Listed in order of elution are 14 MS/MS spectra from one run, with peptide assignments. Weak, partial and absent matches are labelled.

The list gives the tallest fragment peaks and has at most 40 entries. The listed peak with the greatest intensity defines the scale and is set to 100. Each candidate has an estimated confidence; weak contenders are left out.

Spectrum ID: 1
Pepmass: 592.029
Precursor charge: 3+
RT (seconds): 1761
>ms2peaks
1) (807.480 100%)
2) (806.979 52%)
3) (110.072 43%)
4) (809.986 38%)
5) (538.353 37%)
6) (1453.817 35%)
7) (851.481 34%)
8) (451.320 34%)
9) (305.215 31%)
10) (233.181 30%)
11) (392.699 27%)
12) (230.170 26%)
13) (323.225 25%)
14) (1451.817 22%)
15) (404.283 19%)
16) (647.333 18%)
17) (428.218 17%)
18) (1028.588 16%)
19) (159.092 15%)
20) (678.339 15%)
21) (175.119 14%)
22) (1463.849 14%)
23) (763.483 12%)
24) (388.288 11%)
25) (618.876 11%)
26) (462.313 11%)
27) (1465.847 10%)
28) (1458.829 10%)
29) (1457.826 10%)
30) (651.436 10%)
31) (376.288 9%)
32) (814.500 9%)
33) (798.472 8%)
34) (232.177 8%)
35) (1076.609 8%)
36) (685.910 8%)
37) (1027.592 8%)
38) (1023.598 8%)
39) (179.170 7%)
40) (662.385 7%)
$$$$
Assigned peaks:
| m/z | ion |
|---|---|
| 451.320 | y1 |
| 538.353 | y2 |
| 851.481 | y5 |
| 685.910 | y7^2 |
| 404.283 | b1 |
| 462.313 | b3^2 |
| 618.876 | b6^2 |
| 376.288 | a1 |
| 305.215 | whole tag |
Sequence: [TMTpro]-VSK[TMTpro]PTDSK[TMTpro] (fairly high, 90%)
PTMs: a TMTpro tag on the N-terminus, a TMTpro tag on K3 and a TMTpro tag on K8
Elemental formula: C60[13C]21H139N13[15N]6O23
Intensity explained: 23%
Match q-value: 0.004
Order not fixed by the main ion series: S2-K3, P4-D6

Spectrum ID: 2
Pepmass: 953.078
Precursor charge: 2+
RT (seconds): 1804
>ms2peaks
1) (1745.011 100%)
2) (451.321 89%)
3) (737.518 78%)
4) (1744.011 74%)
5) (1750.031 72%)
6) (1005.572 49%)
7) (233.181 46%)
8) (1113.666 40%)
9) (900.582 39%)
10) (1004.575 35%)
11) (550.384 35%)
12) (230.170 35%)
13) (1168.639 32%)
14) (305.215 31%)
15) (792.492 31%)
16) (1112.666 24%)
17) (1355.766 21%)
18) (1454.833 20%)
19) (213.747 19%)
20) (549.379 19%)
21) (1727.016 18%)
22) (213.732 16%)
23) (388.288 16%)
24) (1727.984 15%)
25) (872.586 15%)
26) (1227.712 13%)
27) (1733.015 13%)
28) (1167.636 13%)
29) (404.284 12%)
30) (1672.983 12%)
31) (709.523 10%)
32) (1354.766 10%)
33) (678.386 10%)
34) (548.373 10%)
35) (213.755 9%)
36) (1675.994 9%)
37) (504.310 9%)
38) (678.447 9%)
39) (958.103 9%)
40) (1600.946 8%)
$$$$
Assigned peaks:
| m/z | ion |
|---|---|
| 451.321 | y1 |
| 550.384 | y2 |
| 678.447 | y3 |
| 792.492 | y4 |
| 1004.575 | y6 |
| 1167.636 | y7 |
| 737.518 | b1 |
| 900.582 | b2 |
| 1112.666 | b4 |
| 1354.766 | b6 |
| 709.523 | a1 |
| 872.586 | a2 |
| 305.215 | whole tag |
| 1005.572 | y6 M+1 |
| 1113.666 | b4 M+1 |
| 1168.639 | y7 M+1 |
| 1355.766 | b6 M+1 |
Sequence: [TMTpro]-K[TMTpro]YPDNQVK[TMTpro] at M+1 (high, 99%)
PTMs: a TMTpro tag on the N-terminus, a TMTpro tag on K1 and a TMTpro tag on K8
Elemental formula: C68[13C]21H145N15[15N]6O23
Intensity explained: 50%
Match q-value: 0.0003
Order not fixed by the main ion series: P3-D4

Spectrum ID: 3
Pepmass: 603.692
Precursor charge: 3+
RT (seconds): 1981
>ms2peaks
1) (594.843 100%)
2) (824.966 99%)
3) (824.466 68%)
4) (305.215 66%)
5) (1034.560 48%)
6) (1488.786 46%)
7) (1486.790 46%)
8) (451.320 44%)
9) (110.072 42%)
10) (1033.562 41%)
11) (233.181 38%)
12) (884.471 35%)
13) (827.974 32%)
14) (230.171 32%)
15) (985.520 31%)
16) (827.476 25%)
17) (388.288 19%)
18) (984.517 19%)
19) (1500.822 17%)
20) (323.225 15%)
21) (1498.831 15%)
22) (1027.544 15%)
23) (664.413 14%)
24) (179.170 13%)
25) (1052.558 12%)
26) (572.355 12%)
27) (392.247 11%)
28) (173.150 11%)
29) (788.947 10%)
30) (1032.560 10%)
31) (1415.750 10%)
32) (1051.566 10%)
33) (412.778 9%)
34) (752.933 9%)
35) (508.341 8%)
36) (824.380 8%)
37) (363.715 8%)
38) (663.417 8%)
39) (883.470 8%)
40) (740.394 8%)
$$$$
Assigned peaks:
| m/z | ion |
|---|---|
| 451.320 | y1 |
| 740.394 | y3 |
| 984.517 | y5 |
| 392.247 | b1 |
| 412.778 | b2^2 |
| 305.215 | whole tag |
| 985.520 | y5 M+1 |
Sequence: [TMTpro]-SK[TMTpro]PFC[Carbamidomethyl]EK[TMTpro] at M+1 (low, 50%)

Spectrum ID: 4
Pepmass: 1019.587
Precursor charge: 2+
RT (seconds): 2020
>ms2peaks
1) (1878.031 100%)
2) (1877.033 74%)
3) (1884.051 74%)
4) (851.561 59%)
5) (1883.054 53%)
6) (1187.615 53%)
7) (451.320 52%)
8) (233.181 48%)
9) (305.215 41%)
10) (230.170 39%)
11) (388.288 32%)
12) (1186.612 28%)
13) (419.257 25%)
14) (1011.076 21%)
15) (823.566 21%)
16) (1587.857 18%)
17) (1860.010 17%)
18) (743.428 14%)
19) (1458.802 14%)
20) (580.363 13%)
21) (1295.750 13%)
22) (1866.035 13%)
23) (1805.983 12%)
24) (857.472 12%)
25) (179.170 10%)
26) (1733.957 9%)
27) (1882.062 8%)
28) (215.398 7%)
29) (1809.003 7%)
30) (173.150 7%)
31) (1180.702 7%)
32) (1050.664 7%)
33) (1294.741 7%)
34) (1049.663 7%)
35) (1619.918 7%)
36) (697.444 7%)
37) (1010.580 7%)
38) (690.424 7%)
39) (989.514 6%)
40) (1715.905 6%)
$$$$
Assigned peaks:
| m/z | ion |
|---|---|
| 451.320 | y1 |
| 580.363 | y2 |
| 743.428 | y3 |
| 857.472 | y4 |
| 1186.612 | y7 |
| 419.257 | b1 |
| 851.561 | b2 |
| 1049.663 | b4 |
| 1180.702 | b5 |
| 1294.741 | b6 |
| 823.566 | a2 |
| 1010.580 | prec-NH3^2 |
| 305.215 | whole tag |
| 1011.076 | prec-NH3^2 M+1 |
| 1050.664 | b4 M+1 |
| 1187.615 | y7 M+1 |
| 1295.750 | b6 M+1 |
Sequence: [TMTpro]-NK[TMTpro]PTMNYEK[TMTpro] at M+1 (high, 99%)
PTMs: a TMTpro tag on the N-terminus, a TMTpro tag on K2 and a TMTpro tag on K9
Elemental formula: C72[13C]21H152N16[15N]6O25S
Intensity explained: 40%
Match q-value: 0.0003
Order not fixed by the main ion series: P3-T4

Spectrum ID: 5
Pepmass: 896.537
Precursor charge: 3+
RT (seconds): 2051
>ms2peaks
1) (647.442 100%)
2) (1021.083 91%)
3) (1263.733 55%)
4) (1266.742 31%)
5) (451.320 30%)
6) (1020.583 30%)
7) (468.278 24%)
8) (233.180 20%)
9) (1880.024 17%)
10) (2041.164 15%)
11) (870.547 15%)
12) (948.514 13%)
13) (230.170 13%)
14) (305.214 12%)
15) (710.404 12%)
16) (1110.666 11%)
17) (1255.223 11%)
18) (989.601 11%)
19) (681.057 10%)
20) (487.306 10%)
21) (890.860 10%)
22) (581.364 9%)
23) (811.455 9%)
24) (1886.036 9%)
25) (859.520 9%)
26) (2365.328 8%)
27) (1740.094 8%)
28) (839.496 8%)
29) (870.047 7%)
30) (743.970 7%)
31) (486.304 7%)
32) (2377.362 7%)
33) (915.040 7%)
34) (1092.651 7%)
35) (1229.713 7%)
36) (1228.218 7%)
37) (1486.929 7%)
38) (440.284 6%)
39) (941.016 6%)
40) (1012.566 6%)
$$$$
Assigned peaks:
| m/z | ion |
|---|---|
| 451.320 | y1 |
| 647.442 | y3 |
| 859.520 | y5 |
| 870.047 | y10^2 |
| 468.278 | b1 |
| 581.364 | b2 |
| 710.404 | b3 |
| 811.455 | b4 |
| 948.514 | b5 |
| 1020.583 | b12^2 |
| 440.284 | a1 |
| 839.496 | PPK[TMTpro]PD internal |
| 305.214 | whole tag |
| 870.547 | y10^2 M+1 |
| 1021.083 | b12^2 M+1 |
Sequence: [TMTpro]-YLETHPRPPK[TMTpro]PDPVK[TMTpro] at M+1 (high, 99%)
PTMs: a TMTpro tag on the N-terminus, a TMTpro tag on K10 and a TMTpro tag on K15
Elemental formula: C106[13C]21H203N25[15N]6O31
Intensity explained: 55%
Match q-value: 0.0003
Order not fixed by the main ion series: P6-K10, P11-D12, P13-V14

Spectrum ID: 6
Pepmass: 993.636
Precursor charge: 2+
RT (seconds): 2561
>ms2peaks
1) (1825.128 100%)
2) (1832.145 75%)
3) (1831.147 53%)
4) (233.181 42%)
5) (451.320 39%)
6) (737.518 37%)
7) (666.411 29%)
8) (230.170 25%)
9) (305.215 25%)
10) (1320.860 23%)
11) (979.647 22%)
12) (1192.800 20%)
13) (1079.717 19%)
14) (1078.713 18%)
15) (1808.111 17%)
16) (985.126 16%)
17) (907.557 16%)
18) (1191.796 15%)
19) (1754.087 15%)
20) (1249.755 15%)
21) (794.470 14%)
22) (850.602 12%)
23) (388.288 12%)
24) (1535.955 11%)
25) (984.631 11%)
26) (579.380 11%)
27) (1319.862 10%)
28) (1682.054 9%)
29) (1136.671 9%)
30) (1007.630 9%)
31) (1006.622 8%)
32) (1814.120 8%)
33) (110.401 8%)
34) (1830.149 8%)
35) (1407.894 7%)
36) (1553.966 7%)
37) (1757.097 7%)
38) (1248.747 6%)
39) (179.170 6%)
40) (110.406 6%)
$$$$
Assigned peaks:
| m/z | ion |
|---|---|
| 451.320 | y1 |
| 579.380 | y2 |
| 666.411 | y3 |
| 794.470 | y4 |
| 907.557 | y5 |
| 1006.622 | y6 |
| 1248.747 | y8 |
| 737.518 | b1 |
| 850.602 | b2 |
| 979.647 | b3 |
| 1078.713 | b4 |
| 1191.796 | b5 |
| 1319.862 | b6 |
| 305.215 | whole tag |
| 1007.630 | y6 M+1 |
| 1079.717 | b4 M+1 |
| 1192.800 | b5 M+1 |
| 1249.755 | y8 M+1 |
| 1320.860 | b6 M+1 |
Sequence: [TMTpro]-K[TMTpro]LEVLQSQK[TMTpro] at M+1 (high, 99%)
PTMs: a TMTpro tag on the N-terminus, a TMTpro tag on K1 and a TMTpro tag on K9
Elemental formula: C71[13C]21H160N16[15N]6O24
Intensity explained: 44%
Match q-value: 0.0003
Order not fixed by the main ion series: none

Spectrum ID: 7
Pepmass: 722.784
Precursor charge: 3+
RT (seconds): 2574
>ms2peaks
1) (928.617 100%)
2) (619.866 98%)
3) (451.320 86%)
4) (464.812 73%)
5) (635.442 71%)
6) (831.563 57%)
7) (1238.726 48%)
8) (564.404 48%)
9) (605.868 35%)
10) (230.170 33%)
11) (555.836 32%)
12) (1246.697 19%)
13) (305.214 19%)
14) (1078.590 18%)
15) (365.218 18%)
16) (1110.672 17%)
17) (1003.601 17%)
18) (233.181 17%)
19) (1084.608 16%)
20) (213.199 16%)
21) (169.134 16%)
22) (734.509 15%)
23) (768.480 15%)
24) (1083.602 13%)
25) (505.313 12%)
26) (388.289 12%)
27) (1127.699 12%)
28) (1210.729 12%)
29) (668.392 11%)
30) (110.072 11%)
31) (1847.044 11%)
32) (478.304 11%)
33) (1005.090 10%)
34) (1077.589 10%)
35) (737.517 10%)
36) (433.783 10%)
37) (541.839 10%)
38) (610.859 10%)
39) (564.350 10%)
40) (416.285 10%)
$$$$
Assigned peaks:
| m/z | ion |
|---|---|
| 451.320 | y1 |
| 564.404 | y2 |
| 635.442 | y3 |
| 734.509 | y4 |
| 831.563 | y5 |
| 416.285 | y5^2 |
| 928.617 | y6 |
| 464.812 | y6^2 |
| 737.517 | b1 |
| 433.783 | b2^2 |
| 505.313 | b3^2 |
| 1110.672 | b4 |
| 555.836 | b4^2 |
| 1238.726 | b5 |
| 619.866 | b5^2 |
| 668.392 | b6^2 |
| 610.859 | b5-H2O^2 |
| 1210.729 | a5 |
| 365.218 | PPVA internal |
| 478.304 | PPVAL internal |
| 305.214 | whole tag |
Sequence: [TMTpro]-K[TMTpro]EE[Methyl]TQPPVALK[TMTpro] (fairly high, 85%) or [TMTpro]-K[TMTpro]E[Methyl]ETQPPVALK[TMTpro] (very low, 5%)
These differ only in where the modification sits.
PTMs: a TMTpro tag on the N-terminus, a TMTpro tag on K1, methylation on E3 and a TMTpro tag on K11
Elemental formula: C80[13C]21H171N17[15N]6O27
Intensity explained: 72%
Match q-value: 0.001
Order not fixed by the main ion series: none

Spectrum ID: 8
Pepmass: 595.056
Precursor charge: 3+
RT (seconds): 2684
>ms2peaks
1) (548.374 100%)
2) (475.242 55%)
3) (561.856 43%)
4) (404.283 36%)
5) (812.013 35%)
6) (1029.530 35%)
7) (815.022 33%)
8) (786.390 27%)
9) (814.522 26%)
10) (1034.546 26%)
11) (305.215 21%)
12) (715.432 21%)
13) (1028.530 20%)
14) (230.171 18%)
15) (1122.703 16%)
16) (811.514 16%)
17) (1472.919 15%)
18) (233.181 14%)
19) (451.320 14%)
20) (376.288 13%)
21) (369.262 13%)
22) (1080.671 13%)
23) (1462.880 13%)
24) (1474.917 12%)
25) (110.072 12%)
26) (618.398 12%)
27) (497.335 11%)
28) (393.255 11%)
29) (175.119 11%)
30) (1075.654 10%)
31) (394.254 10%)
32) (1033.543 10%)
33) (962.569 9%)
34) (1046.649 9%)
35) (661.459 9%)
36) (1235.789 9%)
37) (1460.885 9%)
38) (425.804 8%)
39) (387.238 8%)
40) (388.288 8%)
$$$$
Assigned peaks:
| m/z | ion |
|---|---|
| 451.320 | y1 |
| 548.374 | y2 |
| 661.459 | y3 |
| 1046.649 | y6 |
| 369.262 | b1^2 |
| 425.804 | b2^2 |
| 497.335 | b3^2 |
| 1122.703 | b4 |
| 561.856 | b4^2 |
| 1235.789 | b5 |
| 618.398 | b5^2 |
| 387.238 | y4-NH3^2 |
| 305.215 | whole tag |
Sequence: [TMTpro]-K[TMTpro]LE[Methyl]EIPK[TMTpro] (fairly high, 85%)
PTMs: a TMTpro tag on the N-terminus, a TMTpro tag on K1, methylation on E3 and a TMTpro tag on K7
Elemental formula: C64[13C]21H146N12[15N]6O21
Intensity explained: 35%
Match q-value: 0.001
Order not fixed by the main ion series: none

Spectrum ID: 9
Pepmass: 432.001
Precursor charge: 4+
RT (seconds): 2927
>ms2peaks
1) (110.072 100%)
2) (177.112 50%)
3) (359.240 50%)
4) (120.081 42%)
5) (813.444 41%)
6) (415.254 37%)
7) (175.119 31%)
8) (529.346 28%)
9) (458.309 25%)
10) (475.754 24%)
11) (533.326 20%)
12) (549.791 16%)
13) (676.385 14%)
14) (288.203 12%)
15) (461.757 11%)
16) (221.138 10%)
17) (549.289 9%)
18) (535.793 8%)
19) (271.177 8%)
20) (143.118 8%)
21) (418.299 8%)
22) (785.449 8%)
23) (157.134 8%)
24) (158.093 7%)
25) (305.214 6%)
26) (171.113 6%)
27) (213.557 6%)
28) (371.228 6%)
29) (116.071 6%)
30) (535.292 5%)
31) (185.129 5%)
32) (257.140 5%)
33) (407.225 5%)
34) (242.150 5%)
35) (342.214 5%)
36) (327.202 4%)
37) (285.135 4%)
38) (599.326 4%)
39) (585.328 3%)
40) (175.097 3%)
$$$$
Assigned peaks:
| m/z | ion |
|---|---|
| 175.119 | y1 |
| 288.203 | y2 |
| 359.240 | y3 |
| 458.309 | y4 |
| 529.346 | y5 |
| 418.299 | b1 |
| 533.326 | b2 |
| 676.385 | b3 |
| 813.444 | b4 |
| 407.225 | b4^2 |
| 475.754 | b5^2 |
| 549.289 | b6^2 |
| 158.093 | y1-NH3 |
| 271.177 | y2-NH3 |
| 342.214 | y3-NH3 |
| 785.449 | a4 |
| 143.118 | VA-CO internal |
| 157.134 | AL-CO internal |
| 171.113 | VA internal |
| 185.129 | AL internal |
| 242.150 | AVA internal |
| 257.140 | HF-CO internal |
| 285.135 | HF internal |
| 110.072 | imm. H |
| 120.081 | imm. F |
| 305.214 | whole tag |
Sequence: [TMTpro]-IDE[Methyl]HHFVAVALR (fairly high, 90%)
PTMs: a TMTpro tag on the N-terminus and methylation on E3
Elemental formula: C73[13C]7H126N20[15N]2O20
Intensity explained: 74%
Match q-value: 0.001
Order not fixed by the main ion series: none

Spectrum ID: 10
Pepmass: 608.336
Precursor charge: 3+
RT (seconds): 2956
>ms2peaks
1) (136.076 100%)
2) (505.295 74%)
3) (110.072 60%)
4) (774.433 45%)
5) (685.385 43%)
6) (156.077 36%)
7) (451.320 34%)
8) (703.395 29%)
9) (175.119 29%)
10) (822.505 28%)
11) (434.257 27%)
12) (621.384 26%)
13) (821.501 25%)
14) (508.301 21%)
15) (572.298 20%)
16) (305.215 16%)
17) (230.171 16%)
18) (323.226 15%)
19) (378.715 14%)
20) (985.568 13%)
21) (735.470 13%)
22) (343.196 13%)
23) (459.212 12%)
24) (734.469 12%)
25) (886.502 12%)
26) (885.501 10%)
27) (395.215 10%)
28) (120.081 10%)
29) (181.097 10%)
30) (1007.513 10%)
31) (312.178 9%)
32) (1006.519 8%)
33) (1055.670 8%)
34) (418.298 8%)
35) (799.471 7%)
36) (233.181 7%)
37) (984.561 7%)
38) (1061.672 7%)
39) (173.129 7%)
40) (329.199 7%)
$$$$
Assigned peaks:
| m/z | ion |
|---|---|
| 175.119 | y1 |
| 312.178 | y2 |
| 459.212 | y3 |
| 572.298 | y4 |
| 685.385 | y5 |
| 343.196 | y5^2 |
| 885.501 | y7 |
| 434.257 | b1 |
| 505.295 | b2 |
| 703.395 | b4 |
| 774.433 | b5 |
| 395.215 | y3-CH4SO |
| 508.301 | y4-CH4SO |
| 621.384 | y5-CH4SO |
| 734.469 | y6-CH4SO |
| 821.501 | y7-CH4SO |
| 984.561 | y8-CH4SO |
| 1006.519 | b7-H2O |
| 110.072 | imm. H |
| 136.076 | imm. Y |
| 305.215 | whole tag |
| 735.470 | y6-CH4SO M+1 |
| 822.505 | y7-CH4SO M+1 |
| 886.502 | y7 M+1 |
| 985.568 | y8-CH4SO M+1 |
| 1007.513 | b7-H2O M+1 |
Sequence: [TMTpro]-EAPTAYSLLIM[Oxidation]HR at M+1 (high, 99%)
PTMs: a TMTpro tag on the N-terminus and oxidation on M11
Elemental formula: C75[13C]7H133N19[15N]2O23S
Intensity explained: 78%
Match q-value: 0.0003
Order not fixed by the main ion series: P3-T4, S7-L8

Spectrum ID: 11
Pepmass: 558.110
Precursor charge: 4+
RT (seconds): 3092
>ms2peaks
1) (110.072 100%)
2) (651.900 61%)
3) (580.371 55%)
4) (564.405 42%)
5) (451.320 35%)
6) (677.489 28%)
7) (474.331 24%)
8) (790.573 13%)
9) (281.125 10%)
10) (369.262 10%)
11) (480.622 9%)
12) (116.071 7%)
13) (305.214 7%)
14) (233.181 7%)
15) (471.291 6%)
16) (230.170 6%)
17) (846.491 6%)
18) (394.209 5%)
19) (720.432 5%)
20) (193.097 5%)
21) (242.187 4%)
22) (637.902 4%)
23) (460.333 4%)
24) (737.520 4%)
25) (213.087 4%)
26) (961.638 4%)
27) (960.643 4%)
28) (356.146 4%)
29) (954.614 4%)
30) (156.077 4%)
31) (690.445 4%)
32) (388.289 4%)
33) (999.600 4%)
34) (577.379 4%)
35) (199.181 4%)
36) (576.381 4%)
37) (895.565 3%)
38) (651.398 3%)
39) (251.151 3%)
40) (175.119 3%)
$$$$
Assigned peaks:
| m/z | ion |
|---|---|
| 451.320 | y1 |
| 564.405 | y2 |
| 677.489 | y3 |
| 790.573 | y4 |
| 737.520 | b1 |
| 369.262 | b1^2 |
| 474.331 | b3^2 |
| 580.371 | b5^2 |
| 651.900 | b6^2 |
| 720.432 | b7^2 |
| 480.622 | b7^3 |
| 213.087 | PD internal |
| 251.151 | HL internal |
| 281.125 | E[Methyl]H internal |
| 356.146 | PDE[Methyl] internal |
| 394.209 | E[Methyl]HL internal |
| 110.072 | imm. H |
| 305.214 | whole tag |
Sequence: [TMTpro]-K[TMTpro]PIPDE[Methyl]HLILK[TMTpro] (fairly high, 85%)
PTMs: a TMTpro tag on the N-terminus, a TMTpro tag on K1, methylation on E6 and a TMTpro tag on K11
Elemental formula: C86[13C]21H180N18[15N]6O25
Intensity explained: 81%
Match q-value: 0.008
Order not fixed by the main ion series: P2-I3, P4-D5

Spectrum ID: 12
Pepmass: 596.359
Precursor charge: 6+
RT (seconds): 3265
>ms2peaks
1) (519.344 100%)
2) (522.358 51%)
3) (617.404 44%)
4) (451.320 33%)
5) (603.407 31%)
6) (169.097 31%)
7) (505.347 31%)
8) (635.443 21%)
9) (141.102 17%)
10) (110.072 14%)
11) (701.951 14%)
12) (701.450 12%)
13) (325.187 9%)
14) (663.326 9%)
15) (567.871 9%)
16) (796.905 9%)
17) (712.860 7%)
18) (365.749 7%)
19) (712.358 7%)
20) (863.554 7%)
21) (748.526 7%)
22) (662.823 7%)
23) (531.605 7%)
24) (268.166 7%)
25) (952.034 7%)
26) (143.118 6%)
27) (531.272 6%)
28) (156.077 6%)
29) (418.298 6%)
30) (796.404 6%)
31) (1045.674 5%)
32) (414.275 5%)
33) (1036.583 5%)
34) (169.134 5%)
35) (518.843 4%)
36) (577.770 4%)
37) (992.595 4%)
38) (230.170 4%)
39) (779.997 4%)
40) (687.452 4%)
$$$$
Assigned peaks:
| m/z | ion |
|---|---|
| 451.320 | y1 |
| 522.358 | y2 |
| 635.443 | y3 |
| 748.526 | y4 |
| 863.554 | y5 |
| 992.595 | y6 |
| 1036.583 | y16^2 |
| 418.298 | b1 |
| 365.749 | b4^2 |
| 414.275 | b5^2 |
| 519.344 | b7^2 |
| 567.871 | b8^2 |
| 617.404 | b9^2 |
| 701.450 | b11^2 |
| 141.102 | PA-CO internal |
| 169.097 | PA internal |
| 268.166 | VPA internal |
| 325.187 | PAVG internal |
| 110.072 | imm. H |
| 701.951 | b11^2 M+1 |
Sequence: [TMTpro]-LVGRPPLPVPAVGIGTVHLHQHEDILAK[TMTpro] at M+1 (high, 99%)
PTMs: a TMTpro tag on the N-terminus and a TMTpro tag on K28
Elemental formula: C152[13C]14H273N41[15N]4O41
Intensity explained: 71%
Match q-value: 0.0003
Order not fixed by the main ion series: V2-R4, P6-L7, P10-A11, G13-H22

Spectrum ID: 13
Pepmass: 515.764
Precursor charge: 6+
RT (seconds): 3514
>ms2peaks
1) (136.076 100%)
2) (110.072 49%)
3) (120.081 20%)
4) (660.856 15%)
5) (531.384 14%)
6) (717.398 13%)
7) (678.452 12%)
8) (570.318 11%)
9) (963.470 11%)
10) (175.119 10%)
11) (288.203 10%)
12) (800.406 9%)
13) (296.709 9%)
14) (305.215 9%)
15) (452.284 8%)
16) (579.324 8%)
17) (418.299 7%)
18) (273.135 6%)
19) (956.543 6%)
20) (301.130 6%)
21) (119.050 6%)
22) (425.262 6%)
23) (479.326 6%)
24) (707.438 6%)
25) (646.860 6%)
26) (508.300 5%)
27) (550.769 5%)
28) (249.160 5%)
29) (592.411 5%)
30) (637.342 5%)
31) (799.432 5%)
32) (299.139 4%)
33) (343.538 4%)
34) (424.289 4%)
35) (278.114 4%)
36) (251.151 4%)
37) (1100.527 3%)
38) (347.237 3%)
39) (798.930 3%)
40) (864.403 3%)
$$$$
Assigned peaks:
| m/z | ion |
|---|---|
| 175.119 | y1 |
| 288.203 | y2 |
| 425.262 | y3 |
| 864.403 | y6 |
| 452.284 | b1 |
| 579.324 | b7^2 |
| 660.856 | b8^2 |
| 717.398 | b9^2 |
| 798.930 | b10^2 |
| 508.300 | y4-CH4SO |
| 637.342 | y5-CH4SO |
| 800.406 | y6-CH4SO |
| 963.470 | y7-CH4SO |
| 1100.527 | y8-CH4SO |
| 570.318 | b7-H2O^2 |
| 424.289 | a1 |
| 251.151 | LH internal |
| 273.135 | HY-CO internal |
| 278.114 | YN internal |
| 301.130 | HY internal |
| 110.072 | imm. H |
| 120.081 | imm. F |
| 136.076 | imm. Y |
| 305.215 | whole tag |
| 799.432 | b10^2 M+1 |
Sequence: [TMTpro]-FHDRPVTYLYNTLHYYEM[Oxidation]HLR at M+1 (fairly high, 90%)
PTMs: a TMTpro tag on the N-terminus and oxidation on M18
Elemental formula: C137[13C]7H207N35[15N]2O37S
Intensity explained: 77%
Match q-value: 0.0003
Order not fixed by the main ion series: H2-T7, N11-Y15, Y16-M18

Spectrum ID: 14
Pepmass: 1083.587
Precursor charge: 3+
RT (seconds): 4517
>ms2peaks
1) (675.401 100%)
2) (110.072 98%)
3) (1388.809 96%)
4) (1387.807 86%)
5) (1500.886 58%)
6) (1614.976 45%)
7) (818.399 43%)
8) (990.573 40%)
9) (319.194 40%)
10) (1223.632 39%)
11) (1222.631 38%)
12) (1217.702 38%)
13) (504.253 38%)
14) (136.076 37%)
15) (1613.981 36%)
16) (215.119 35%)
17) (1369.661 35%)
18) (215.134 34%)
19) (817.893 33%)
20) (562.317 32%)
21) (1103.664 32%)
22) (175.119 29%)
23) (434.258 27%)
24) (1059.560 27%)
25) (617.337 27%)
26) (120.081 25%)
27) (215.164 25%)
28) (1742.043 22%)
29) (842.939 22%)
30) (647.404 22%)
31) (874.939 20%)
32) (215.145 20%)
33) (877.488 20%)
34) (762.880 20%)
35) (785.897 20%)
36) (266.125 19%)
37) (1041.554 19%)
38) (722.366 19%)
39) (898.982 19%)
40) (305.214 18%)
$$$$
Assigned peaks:
| m/z | ion |
|---|---|
| 175.119 | y1 |
| 504.253 | y4 |
| 617.337 | y5 |
| 877.488 | y7 |
| 990.573 | y8 |
| 1103.664 | y9 |
| 1217.702 | y10 |
| 1387.807 | y12 |
| 1500.886 | y13 |
| 1613.981 | y14 |
| 1742.043 | y15 |
| 434.258 | b1 |
| 562.317 | b2 |
| 675.401 | b3 |
| 1059.560 | b7 |
| 1222.631 | b8 |
| 1369.661 | b9 |
| 817.893 | b11^2 |
| 1041.554 | b7-H2O |
| 647.404 | a3 |
| 266.125 | HQ internal |
| 110.072 | imm. H |
| 120.081 | imm. F |
| 136.076 | imm. Y |
| 305.214 | whole tag |
| 818.399 | b11^2 M+1 |
| 1223.632 | b8 M+1 |
| 1388.809 | y12 M+1 |
| 1614.976 | y14 M+1 |
Sequence: [TMTpro]-EQLPESAYM[Oxidation]HQLLGLNLLFLLSQNR at M+1 (fairly high, 95%)
PTMs: a TMTpro tag on the N-terminus and oxidation on M9
Elemental formula: C140[13C]7H236N36[15N]2O42S
Intensity explained: 81%
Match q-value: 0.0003
Order not fixed by the main ion series: P4-A7, G14-L15, F19-L20, S22-N24

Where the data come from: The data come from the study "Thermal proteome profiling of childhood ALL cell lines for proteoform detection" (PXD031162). The sample derives from Homo sapiens. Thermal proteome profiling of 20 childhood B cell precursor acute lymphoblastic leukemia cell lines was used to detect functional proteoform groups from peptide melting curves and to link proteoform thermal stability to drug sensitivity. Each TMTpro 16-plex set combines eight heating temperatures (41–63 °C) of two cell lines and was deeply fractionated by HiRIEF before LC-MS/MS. Sample conditions: material: cells; health: childhood B cell precursor acute lymphoblastic leukemia; extract: soluble protein after heat treatment; fraction: 55. The digest was prepared with trypsin. MS instrument: Q Exactive HF | fragmentation: HCD.